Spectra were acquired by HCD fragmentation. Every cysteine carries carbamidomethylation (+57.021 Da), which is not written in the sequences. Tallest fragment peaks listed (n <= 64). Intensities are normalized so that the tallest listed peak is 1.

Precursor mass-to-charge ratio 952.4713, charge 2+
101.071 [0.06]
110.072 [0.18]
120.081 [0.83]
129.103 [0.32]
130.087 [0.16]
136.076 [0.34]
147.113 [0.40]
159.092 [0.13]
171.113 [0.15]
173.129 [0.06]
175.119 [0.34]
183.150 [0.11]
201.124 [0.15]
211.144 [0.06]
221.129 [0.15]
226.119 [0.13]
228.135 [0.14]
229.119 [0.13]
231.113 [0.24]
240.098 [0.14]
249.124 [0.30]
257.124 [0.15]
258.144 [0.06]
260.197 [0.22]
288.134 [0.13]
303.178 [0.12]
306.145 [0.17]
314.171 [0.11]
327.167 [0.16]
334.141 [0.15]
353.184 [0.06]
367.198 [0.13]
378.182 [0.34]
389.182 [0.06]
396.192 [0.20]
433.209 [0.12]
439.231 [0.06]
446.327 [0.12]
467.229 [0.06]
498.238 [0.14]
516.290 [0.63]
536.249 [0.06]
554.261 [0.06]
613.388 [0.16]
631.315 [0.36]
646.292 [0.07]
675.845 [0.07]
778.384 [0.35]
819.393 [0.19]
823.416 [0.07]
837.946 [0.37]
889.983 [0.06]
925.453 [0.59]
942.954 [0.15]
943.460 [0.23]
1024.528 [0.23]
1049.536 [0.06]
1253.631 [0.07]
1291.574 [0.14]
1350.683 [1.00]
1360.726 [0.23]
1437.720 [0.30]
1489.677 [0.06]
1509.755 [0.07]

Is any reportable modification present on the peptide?
Yes. Modification entry: deamidation on N12.

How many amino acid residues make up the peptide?
A total of 17 residues.

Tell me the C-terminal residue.
Arginine, written R.

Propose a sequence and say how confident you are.
1. FTFASPTQVFFN(deam)GANVR (confidence 0.99)

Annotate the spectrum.
1350.683 -> y12, 120.081 -> Imm-F, 516.290 -> y5, 925.453 -> y8, 631.315 -> y6, 778.384 -> y7, 378.182 -> b3-H2O, 175.119 -> y1, 1437.720 -> y13, 249.124 -> b2, 231.113 -> b2-H2O, 943.460 -> parent-H2O^2, 1024.528 -> y9, 396.192 -> b3, 306.145 -> internal-FAS, 327.167 -> internal-PTQ, 221.129 -> a2, 228.135 -> internal-QV, 288.134 -> internal-FAS-H2O, 675.845 -> y12^2, 1253.631 -> y11, 439.231 -> a4, 536.249 -> b5-H2O, 467.229 -> b4, 101.071 -> Imm-Q, 554.261 -> b5